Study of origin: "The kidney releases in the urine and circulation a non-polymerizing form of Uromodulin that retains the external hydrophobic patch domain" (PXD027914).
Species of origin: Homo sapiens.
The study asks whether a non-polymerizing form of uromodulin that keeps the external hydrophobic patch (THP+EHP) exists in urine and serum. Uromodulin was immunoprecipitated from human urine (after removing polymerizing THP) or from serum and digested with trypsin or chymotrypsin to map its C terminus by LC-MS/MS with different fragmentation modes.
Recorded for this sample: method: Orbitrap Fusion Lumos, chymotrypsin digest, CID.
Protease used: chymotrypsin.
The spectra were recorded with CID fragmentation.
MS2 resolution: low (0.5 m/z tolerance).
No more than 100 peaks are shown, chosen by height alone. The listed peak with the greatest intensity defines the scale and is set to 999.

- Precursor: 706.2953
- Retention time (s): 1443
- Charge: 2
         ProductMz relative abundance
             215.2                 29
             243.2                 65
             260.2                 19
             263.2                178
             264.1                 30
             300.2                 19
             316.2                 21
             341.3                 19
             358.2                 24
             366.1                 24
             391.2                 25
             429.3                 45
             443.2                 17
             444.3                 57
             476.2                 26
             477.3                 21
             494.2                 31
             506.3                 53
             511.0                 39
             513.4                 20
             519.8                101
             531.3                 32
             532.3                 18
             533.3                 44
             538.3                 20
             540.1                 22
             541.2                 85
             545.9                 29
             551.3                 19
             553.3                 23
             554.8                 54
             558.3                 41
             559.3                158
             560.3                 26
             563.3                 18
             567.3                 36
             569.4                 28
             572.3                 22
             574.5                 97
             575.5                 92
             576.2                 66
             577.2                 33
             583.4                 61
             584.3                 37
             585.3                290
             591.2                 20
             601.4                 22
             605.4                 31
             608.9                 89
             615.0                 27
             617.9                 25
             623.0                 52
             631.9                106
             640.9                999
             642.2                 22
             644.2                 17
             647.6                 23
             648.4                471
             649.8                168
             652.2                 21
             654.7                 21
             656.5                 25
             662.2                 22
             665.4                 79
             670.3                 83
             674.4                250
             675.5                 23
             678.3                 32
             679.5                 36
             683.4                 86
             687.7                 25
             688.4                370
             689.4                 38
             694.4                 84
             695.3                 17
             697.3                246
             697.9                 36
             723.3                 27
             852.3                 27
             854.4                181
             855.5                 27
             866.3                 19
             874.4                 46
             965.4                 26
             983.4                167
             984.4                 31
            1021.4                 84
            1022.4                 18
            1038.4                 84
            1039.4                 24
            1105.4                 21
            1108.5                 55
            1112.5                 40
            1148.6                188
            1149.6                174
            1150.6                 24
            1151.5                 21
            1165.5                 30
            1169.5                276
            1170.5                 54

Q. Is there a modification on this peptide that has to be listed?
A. Yes, list carbamidomethylation on C6 and oxidation on M8.

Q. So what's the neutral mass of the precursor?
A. Result 1410.576 Da; calc: (m/z − 1.00728) × 2.

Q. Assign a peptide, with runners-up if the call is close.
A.
* LEGEEC[+57.0215]RM[+15.9949]SGDL | confident

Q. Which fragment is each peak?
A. b(11)^2+ or y(11)-H2O^2+ at 640.9, y(10)^2+ at 585.3, y(10) at 1169.5, precursor-H2O^2+ at 697.3, y(7) at 854.4, y(11)^2+ at 649.8, y(8) at 983.4, b(5)-NH3 at 541.2, b(8) at 1021.4, y(6) at 694.4, b(2) at 243.2, b(9) at 1108.5, y(10) isotope at 1170.5, b(7) at 874.4, b(4) at 429.3, b(5) at 558.3, y(9) at 1112.5, y(8) isotope at 984.4, b(10) at 1165.5, a(2) at 215.2, y(7) isotope at 855.5, y(8)-H2O at 965.4, y(4) at 391.2, y(5) at 538.3, b(3) at 300.2, b(8) isotope at 1022.4, y(6) isotope at 695.3

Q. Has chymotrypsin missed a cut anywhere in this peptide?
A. Cleavage did not occur after L1; the total is 1.

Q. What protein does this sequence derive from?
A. Keratin, type II cytoskeletal 2 epidermal (KRT2, P35908), residues 484 to 495.

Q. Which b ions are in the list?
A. b2, b3, b4, b5, b7, b8, b9 and b10.

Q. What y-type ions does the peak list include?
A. y4, y5, y6, y7, y8, y9, y10 and y11.